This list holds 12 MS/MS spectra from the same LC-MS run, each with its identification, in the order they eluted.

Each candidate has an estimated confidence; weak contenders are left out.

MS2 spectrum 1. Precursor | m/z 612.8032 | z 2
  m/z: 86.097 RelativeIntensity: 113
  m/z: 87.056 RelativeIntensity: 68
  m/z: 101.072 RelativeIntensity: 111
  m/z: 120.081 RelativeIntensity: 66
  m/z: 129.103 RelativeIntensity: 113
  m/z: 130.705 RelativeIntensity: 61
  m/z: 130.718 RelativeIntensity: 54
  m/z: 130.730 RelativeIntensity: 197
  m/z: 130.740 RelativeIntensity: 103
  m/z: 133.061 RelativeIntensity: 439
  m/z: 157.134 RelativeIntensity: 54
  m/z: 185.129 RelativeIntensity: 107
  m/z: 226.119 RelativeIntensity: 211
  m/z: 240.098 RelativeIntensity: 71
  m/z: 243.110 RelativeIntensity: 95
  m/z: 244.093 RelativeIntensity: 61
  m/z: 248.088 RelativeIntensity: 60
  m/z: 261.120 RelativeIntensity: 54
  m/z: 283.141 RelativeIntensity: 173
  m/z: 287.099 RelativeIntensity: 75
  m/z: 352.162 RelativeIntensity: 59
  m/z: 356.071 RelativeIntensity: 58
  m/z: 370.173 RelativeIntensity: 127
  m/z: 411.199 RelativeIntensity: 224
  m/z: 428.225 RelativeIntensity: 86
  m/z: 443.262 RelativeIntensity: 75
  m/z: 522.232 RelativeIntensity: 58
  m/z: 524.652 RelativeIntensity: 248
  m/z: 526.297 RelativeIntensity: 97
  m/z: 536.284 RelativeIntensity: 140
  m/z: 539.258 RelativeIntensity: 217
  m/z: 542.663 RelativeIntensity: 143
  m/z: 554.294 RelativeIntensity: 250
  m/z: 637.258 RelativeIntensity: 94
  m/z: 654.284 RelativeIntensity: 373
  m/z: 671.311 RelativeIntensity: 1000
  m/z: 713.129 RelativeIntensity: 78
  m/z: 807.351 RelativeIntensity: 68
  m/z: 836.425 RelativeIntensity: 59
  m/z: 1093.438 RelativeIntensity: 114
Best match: IASGPQPGQQQN (confidence 90%)
Molecular formula: C50H81N17O19
Calculated mass: 1223.5895 Da
Bonds covered: 5 of 11
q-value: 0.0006
Species: Homo sapiens
Measured neutral mass: 1223.592 Da
Ions assigned: 86.097 L/I immonium; 87.056 N immonium; 101.072 Q immonium; 133.061 y1; 157.134 a2; 185.129 b2; 226.119 int PQ; 243.110 y2-18; 244.093 y2-17; 261.120 y2; 283.141 int GPQ; 370.173 int SGPQ; 411.199 int QPGQ; 526.297 a6; 536.284 b6-18; 539.258 int PGQQQ; 554.294 b6; 654.284 y6-17; 671.311 y6; 836.425 b9

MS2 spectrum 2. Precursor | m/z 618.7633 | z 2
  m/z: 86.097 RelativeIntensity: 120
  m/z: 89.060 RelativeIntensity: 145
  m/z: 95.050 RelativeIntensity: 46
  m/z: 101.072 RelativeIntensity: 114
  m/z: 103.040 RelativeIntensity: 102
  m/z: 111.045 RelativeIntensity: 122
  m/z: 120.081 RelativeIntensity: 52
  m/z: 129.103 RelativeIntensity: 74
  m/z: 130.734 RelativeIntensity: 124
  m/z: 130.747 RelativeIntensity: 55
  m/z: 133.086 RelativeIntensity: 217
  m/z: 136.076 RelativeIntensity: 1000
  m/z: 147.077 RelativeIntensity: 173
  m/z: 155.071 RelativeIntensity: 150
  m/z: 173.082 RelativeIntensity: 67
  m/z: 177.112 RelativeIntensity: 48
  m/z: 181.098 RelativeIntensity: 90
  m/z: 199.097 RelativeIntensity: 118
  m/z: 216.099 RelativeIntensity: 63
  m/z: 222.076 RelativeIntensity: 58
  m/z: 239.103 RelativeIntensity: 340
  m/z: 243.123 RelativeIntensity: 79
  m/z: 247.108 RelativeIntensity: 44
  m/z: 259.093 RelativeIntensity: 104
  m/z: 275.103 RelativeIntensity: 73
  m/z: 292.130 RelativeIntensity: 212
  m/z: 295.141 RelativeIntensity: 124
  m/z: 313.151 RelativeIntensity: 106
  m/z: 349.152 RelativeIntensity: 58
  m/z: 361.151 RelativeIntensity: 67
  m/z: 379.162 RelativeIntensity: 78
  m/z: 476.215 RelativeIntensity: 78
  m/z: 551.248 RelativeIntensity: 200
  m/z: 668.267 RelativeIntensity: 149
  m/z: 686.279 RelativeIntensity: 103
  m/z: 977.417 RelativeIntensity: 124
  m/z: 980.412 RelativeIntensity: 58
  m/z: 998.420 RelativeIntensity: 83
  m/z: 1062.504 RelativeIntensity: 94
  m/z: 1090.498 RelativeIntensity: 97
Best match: YQSYGSPSQYG (confidence 90%)
Molecular formula: C55H73N13O20
Calculated mass: 1235.5095 Da
Bonds covered: 4 of 10
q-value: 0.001
Species: Homo sapiens
Measured neutral mass: 1235.512 Da
Ions assigned: 101.072 Q immonium; 136.076 Y immonium; 216.099 int QS; 239.103 y2; 275.103 b2-17; 292.130 b2; 295.141 int PSQ-18; 313.151 int PSQ; 349.152 y3-18; 361.151 b3-18; 379.162 b3; 476.215 int PSQY; 551.248 y5; 668.267 b6-18; 686.279 b6; 980.412 b9-18; 998.420 b9

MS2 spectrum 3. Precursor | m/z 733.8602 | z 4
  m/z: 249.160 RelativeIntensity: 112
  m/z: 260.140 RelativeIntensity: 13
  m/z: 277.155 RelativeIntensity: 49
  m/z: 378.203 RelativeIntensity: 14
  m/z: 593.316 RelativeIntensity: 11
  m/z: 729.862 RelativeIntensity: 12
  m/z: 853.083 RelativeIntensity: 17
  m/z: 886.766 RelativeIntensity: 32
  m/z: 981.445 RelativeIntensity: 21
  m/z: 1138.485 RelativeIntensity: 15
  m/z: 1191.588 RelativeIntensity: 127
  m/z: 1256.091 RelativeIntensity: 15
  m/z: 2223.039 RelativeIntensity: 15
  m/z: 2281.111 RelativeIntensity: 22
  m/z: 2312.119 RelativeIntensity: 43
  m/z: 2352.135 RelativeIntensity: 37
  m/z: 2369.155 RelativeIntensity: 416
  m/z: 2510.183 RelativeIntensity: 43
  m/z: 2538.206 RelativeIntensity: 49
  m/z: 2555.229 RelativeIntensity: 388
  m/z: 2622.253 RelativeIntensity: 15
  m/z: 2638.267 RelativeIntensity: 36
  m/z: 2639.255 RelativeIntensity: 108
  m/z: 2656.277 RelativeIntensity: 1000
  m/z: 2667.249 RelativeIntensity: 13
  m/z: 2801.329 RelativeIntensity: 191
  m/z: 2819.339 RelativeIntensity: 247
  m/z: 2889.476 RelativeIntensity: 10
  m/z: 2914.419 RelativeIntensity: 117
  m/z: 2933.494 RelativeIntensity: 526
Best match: IYTWGTEEFERSKRKNPAAYENDK (confidence 90%)
Molecular formula: C130H194N36O42
Calculated mass: 2931.4151 Da
Bonds covered: 6 of 23
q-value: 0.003
Species: Homo sapiens
Measured neutral mass: 2931.412 Da
Ions assigned: 249.160 a2; 277.155 b2; 378.203 b3; 853.083 b21^3; 2312.119 y19; 2352.135 y20-17; 2369.155 y20; 2538.206 y21-17; 2555.229 y21; 2638.267 y22-18; 2639.255 y22-17; 2656.277 y22; 2801.329 y23-18; 2819.339 y23

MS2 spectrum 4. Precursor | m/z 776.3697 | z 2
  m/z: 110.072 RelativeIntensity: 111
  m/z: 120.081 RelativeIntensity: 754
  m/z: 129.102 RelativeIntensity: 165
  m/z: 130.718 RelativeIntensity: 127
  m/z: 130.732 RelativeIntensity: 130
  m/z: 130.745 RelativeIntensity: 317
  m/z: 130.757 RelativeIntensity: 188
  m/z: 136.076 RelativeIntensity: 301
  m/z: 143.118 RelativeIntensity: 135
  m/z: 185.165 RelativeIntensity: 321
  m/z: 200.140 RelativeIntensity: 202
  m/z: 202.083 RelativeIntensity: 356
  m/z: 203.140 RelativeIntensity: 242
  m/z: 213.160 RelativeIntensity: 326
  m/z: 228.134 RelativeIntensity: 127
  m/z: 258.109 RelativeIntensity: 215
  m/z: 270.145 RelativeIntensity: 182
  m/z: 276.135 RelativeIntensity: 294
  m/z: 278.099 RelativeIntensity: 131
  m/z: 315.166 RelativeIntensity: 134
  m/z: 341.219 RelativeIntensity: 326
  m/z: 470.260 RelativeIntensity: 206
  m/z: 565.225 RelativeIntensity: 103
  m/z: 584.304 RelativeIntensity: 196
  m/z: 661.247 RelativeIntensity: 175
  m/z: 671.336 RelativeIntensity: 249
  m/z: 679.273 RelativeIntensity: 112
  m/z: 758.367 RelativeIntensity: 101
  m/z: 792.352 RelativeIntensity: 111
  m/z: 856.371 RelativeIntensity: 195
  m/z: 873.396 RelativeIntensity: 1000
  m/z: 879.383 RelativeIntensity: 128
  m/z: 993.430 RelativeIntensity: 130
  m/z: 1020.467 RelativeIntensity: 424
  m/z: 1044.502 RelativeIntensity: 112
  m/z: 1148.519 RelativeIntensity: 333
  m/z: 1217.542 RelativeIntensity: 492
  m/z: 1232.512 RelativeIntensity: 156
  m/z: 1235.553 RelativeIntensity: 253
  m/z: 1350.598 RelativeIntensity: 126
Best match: VLQENSSDFQSNIA (confidence 99%)
Molecular formula: C65H102N18O26
Calculated mass: 1550.7213 Da
Bonds covered: 11 of 13
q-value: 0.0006
Species: Homo sapiens
Measured neutral mass: 1550.725 Da
Ions assigned: 120.081 F immonium; 185.165 a2; 200.140 int NI-28; 202.083 int NS; 203.140 y2; 213.160 b2; 228.134 int NI; 258.109 int QE; 276.135 int FQ; 315.166 int SNI; 341.219 b3; 470.260 b4; 584.304 b5; 671.336 b6; 758.367 b7; 856.371 b8-17; 873.396 b8; 1020.467 b9; 1148.519 b10; 1217.542 b11-18; 1235.553 b11

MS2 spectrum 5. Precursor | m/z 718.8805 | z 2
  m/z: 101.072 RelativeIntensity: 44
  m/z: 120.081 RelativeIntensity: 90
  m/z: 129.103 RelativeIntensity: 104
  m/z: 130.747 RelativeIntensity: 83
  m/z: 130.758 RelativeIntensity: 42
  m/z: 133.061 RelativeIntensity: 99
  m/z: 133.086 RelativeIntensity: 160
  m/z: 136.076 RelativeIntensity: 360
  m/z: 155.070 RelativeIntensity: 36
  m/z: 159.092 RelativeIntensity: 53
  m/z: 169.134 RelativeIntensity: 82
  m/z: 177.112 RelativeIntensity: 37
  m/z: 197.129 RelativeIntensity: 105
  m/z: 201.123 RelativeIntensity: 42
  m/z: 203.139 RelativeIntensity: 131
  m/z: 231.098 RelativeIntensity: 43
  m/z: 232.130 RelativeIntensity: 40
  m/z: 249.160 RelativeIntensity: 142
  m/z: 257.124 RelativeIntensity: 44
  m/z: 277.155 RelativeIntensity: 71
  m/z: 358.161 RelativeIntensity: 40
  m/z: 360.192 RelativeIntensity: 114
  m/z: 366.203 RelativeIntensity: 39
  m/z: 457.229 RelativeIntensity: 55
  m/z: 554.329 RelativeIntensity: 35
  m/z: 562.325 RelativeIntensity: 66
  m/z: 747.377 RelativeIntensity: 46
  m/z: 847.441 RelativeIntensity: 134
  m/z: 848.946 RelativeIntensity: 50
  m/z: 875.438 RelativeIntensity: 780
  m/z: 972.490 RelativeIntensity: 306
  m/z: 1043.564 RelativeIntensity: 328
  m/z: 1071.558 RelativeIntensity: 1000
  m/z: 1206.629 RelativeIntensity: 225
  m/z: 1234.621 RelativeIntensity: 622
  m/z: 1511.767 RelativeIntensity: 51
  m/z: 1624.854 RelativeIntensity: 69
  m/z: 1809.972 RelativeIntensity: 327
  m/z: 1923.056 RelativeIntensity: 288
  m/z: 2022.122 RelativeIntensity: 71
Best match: YAERVGAGAPVYLA (confidence 90%)
Molecular formula: C66H101N17O19
Calculated mass: 1435.7460 Da
Bonds covered: 5 of 13
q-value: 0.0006
Measured neutral mass: 1435.746 Da
Ions assigned: 136.076 Y immonium; 169.134 int PV-28; 197.129 int PV; 203.139 y2; 249.160 int YL-28; 257.124 int GAGA; 277.155 int YL; 360.192 int PVY; 366.203 y3; 562.325 y5; 747.377 b7; 847.441 a9; 875.438 b9; 972.490 b10; 1043.564 a11; 1071.558 b11; 1206.629 a12; 1234.621 b12

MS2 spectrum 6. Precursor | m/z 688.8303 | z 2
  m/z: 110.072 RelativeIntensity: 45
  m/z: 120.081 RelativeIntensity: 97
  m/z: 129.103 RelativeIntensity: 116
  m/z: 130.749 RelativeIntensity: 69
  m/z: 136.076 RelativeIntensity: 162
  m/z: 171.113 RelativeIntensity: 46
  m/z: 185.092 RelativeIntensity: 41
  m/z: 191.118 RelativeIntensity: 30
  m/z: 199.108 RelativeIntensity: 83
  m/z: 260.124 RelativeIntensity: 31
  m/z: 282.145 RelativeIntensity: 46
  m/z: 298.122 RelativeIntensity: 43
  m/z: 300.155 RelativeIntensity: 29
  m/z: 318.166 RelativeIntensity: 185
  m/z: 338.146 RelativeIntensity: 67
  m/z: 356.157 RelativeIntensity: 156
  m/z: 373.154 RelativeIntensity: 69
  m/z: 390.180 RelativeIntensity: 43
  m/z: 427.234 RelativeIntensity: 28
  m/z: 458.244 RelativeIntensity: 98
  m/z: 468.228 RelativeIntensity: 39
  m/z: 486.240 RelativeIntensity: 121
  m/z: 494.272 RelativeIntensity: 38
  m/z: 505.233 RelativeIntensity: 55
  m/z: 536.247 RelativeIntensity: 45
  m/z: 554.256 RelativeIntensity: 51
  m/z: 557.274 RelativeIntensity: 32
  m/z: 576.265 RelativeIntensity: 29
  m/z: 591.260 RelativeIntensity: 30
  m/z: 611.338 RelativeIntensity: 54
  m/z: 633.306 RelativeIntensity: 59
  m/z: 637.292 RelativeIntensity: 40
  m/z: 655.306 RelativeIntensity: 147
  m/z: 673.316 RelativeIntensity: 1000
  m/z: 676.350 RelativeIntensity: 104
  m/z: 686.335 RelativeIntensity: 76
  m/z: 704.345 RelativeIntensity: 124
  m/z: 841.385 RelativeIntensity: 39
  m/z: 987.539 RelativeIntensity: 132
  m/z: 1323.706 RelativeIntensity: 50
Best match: FAPSMGLPGGGSPTT (confidence 90%)
Molecular formula: C60H93N15O20S
Calculated mass: 1375.6442 Da
Bonds covered: 4 of 14
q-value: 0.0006
Species: Homo sapiens
Measured neutral mass: 1375.646 Da
Ions assigned: 120.081 F immonium; 171.113 int GL; 185.092 int PS; 191.118 a2; 199.108 int PT; 300.155 y3-18; 318.166 y3; 356.157 int PGGGS; 373.154 int PSMG; 486.240 int PSMGL; 576.265 y7; 591.260 b6; 655.306 y8-18; 673.316 y8; 676.350 a7; 686.335 b7-18; 704.345 b7

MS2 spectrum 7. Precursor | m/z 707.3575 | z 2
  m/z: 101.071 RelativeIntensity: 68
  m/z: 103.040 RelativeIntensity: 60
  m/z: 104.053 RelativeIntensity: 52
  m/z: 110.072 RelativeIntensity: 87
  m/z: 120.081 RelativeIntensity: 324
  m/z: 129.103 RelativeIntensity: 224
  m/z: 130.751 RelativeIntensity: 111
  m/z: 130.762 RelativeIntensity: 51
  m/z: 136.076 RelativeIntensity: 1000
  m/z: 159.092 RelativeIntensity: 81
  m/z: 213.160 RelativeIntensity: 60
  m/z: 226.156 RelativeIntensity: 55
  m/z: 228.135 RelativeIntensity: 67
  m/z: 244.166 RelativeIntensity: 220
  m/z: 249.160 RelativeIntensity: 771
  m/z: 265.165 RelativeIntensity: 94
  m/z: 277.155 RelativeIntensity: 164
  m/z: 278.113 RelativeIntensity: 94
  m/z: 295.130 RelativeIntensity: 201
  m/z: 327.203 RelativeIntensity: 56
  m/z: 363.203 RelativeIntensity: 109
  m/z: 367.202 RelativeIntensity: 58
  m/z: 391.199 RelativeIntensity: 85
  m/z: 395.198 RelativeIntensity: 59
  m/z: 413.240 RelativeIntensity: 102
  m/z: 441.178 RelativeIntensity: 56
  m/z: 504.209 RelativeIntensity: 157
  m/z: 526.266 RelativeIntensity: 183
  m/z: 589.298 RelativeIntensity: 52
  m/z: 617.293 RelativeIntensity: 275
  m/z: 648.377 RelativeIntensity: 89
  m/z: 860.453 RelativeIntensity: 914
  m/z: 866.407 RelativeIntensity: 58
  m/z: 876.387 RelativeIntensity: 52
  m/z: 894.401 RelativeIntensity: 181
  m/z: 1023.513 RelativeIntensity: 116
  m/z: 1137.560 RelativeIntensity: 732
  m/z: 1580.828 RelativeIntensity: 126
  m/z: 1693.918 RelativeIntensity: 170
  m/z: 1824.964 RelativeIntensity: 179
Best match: YLGGYPDYGAIPK (confidence 90%)
Molecular formula: C68H96N14O19
Calculated mass: 1412.6976 Da
Bonds covered: 5 of 12
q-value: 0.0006
Species: Homo sapiens
Measured neutral mass: 1412.700 Da
Ions assigned: 129.103 y1-18; 136.076 Y immonium; 226.156 y2-18; 228.135 int LGG; 244.166 y2; 249.160 a2; 277.155 b2; 278.113 int GGY; 363.203 a4; 391.199 b4; 504.209 int PDYGA; 617.293 int PDYGAI; 648.377 y6; 860.453 y8; 1023.513 y9; 1137.560 y11

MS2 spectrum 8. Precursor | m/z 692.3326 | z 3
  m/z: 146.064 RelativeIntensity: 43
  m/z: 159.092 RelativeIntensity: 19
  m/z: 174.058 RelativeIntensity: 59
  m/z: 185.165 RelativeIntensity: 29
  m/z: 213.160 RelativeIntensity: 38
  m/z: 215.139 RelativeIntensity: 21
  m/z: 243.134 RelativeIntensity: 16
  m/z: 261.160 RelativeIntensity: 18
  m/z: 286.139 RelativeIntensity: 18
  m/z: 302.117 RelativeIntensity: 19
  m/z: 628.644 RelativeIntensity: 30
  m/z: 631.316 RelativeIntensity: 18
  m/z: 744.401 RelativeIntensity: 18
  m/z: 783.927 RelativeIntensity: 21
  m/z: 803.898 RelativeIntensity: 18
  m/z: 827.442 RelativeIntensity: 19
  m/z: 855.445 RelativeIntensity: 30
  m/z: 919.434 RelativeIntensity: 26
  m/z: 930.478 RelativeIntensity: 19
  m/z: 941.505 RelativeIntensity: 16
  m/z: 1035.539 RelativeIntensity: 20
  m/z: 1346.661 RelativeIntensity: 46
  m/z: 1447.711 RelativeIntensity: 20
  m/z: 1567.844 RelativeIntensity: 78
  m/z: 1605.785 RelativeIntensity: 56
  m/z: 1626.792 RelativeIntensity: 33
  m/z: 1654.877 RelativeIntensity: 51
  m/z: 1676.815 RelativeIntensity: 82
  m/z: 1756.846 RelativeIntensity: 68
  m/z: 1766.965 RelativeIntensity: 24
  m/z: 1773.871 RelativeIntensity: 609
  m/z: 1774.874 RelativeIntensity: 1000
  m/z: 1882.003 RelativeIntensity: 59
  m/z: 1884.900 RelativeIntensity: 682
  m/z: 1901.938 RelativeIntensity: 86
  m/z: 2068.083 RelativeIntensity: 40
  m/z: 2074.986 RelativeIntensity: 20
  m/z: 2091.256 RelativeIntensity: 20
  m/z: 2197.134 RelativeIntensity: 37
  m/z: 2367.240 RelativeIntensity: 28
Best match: [+42.0106]-MQPASAKWYDRRDYVF (confidence 90%)
Molecular formula: C95H135N25O26S
Calculated mass: 2073.9731 Da
Bonds covered: 6 of 15
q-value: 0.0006
Species: Homo sapiens
Measured neutral mass: 2073.976 Da
Ions assigned: 146.064 a1; 159.092 W immonium; 174.058 b1; 302.117 b2; 855.445 y6; 1447.711 y10; 1605.785 y12; 1676.815 y13; 1756.846 y14-17; 1773.871 y14; 1774.874 y14 M+1; 1884.900 y15-17; 1901.938 y15; 2074.986 p

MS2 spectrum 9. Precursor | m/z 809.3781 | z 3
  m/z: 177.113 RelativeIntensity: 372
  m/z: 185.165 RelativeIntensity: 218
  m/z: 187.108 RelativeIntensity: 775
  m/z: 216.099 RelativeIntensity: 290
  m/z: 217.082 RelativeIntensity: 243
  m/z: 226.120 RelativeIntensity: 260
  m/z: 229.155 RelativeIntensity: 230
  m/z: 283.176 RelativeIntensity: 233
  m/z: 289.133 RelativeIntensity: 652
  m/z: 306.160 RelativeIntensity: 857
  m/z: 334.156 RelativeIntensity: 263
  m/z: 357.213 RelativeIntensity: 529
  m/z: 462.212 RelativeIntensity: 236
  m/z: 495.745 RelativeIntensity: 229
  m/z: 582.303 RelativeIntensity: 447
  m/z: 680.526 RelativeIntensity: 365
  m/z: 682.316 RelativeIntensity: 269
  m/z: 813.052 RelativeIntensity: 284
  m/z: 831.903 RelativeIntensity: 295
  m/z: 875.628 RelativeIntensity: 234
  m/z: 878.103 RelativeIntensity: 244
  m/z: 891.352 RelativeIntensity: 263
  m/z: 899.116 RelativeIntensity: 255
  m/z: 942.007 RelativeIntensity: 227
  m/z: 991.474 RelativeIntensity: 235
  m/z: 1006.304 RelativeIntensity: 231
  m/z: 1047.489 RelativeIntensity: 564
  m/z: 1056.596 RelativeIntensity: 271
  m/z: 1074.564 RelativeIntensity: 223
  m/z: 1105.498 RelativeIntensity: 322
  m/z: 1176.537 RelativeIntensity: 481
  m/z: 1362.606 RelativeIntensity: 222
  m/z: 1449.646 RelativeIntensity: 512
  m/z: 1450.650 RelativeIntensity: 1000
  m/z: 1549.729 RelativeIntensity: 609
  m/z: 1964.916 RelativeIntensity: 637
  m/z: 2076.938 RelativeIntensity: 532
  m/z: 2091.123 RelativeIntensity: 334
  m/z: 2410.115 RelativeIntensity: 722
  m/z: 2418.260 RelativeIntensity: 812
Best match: WFQSSELVSWADGGQHSSIHPA (confidence 90%)
Molecular formula: C109H152N30O34
Calculated mass: 2425.1087 Da
Bonds covered: 9 of 21
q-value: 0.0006
Species: Homo sapiens
Measured neutral mass: 2425.112 Da
Ions assigned: 187.108 y2; 306.160 y6^2; 334.156 b2; 462.212 b3; 495.745 y10^2; 1047.489 b9-17; 1105.498 y11; 1176.537 y12; 1362.606 y13; 1449.646 y14; 1964.916 y19

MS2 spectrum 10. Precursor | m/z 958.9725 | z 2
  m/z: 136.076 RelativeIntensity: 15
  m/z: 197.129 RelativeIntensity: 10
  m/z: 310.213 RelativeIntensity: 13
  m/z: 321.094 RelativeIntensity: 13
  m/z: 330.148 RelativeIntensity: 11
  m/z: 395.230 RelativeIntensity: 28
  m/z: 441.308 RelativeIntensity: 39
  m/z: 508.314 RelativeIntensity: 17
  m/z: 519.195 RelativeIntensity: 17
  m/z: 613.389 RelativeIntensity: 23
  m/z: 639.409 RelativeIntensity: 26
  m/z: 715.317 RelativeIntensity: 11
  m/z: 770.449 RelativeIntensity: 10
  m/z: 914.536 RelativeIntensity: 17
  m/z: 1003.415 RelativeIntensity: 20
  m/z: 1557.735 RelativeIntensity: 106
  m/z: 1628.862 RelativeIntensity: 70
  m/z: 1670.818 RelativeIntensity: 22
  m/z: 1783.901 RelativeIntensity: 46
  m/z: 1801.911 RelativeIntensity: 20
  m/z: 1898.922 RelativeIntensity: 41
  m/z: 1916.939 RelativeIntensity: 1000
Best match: [+42.0106]-MDSEVQRDGRILDLID (confidence 90%)
Molecular formula: C79H133N23O30S
Calculated mass: 1915.9309 Da
Bonds covered: 5 of 15
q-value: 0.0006
Species: Homo sapiens
Measured neutral mass: 1915.930 Da
Ions assigned: 914.536 y8; 1003.415 b8; 1557.735 b13; 1628.862 y14; 1670.818 b14; 1783.901 b15; 1916.939 p

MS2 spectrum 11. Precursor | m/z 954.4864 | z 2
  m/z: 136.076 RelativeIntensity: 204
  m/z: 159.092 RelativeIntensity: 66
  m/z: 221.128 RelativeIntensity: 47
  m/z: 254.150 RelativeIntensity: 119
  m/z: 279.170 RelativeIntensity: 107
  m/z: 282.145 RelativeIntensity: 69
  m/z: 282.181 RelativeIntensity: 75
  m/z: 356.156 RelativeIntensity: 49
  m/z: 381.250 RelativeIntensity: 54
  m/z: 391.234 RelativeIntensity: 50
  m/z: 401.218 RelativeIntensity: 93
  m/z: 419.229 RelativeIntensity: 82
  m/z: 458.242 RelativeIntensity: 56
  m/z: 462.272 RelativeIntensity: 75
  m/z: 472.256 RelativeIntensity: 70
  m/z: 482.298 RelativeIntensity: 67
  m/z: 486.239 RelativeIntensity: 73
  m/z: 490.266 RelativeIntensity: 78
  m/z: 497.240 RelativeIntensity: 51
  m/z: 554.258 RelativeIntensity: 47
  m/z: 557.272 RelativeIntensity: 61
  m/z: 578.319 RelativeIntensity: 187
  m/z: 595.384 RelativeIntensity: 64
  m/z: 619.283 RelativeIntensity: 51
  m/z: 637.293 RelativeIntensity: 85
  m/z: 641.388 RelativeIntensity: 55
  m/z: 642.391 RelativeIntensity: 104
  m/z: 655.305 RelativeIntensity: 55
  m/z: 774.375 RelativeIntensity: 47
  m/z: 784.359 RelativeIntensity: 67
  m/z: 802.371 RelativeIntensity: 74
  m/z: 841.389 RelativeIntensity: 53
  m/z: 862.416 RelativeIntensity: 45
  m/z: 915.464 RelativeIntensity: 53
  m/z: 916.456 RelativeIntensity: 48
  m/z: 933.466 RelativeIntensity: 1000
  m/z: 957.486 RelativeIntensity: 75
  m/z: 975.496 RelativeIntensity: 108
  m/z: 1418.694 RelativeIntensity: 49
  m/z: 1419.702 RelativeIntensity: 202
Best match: ASLFAPSMGLPGGGSPTTFL (confidence 90%)
Molecular formula: C87H134N20O26S
Calculated mass: 1906.9499 Da
Bonds covered: 6 of 19
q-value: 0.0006
Species: Homo sapiens
Measured neutral mass: 1906.958 Da
Ions assigned: 254.150 b3-18; 279.170 y2; 356.156 int PGGGS; 391.234 a4; 401.218 b4-18; 419.229 b4; 462.272 a5; 472.256 b5-18; 486.239 int PSMGL; 490.266 b5; 578.319 y5; 862.416 b9; 915.464 y10-18; 933.466 y10; 957.486 b10-18; 975.496 b10; 1418.694 y15

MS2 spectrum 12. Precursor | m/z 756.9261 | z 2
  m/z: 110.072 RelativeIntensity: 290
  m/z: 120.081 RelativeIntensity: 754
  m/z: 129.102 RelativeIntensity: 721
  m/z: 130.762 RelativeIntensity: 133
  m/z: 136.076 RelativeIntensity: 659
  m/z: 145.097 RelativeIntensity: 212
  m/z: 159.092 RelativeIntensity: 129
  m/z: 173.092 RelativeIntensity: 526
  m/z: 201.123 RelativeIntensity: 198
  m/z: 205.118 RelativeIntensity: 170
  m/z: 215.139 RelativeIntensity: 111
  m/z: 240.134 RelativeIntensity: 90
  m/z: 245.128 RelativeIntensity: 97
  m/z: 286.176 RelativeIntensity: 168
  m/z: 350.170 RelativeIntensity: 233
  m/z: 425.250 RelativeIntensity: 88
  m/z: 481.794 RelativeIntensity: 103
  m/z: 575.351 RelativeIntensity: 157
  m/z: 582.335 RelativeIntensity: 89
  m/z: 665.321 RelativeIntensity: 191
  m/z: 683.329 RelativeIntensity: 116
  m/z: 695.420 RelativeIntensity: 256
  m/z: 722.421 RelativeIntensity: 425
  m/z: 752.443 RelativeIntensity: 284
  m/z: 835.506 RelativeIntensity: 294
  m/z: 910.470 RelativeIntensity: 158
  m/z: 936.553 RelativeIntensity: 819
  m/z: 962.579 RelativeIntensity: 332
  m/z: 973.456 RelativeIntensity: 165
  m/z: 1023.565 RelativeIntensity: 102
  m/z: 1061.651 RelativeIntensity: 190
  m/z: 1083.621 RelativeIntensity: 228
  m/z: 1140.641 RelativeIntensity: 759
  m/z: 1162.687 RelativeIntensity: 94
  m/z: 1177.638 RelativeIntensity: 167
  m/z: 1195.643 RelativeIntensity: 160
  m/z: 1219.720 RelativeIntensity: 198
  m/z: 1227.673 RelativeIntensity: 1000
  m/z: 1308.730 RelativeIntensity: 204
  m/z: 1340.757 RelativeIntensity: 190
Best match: TALSGFTIFRTISV (confidence 99%)
Molecular formula: C70H113N17O20
Calculated mass: 1511.8348 Da
Bonds covered: 10 of 13
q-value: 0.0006
Species: Homo sapiens
Measured neutral mass: 1511.838 Da
Ions assigned: 120.081 F immonium; 145.097 a2; 173.092 b2; 201.123 int LS; 205.118 y2; 215.139 int TI; 286.176 b3; 575.351 y5; 722.421 y6; 835.506 y7; 936.553 y8; 1083.621 y9; 1140.641 y10; 1177.638 b11-18; 1195.643 b11; 1227.673 y11; 1308.730 b12; 1340.757 y12

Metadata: In terms of species, the sample is from Homo sapiens. Conditions of this sample: strain: Fibro-iPSC; material: cells; treatment: untreated; extract: MHC class I immunoprecipitation (W6/32). Which protease was used? None; the peptides were measured undigested. Analysis was carried out on Q Exactive HF.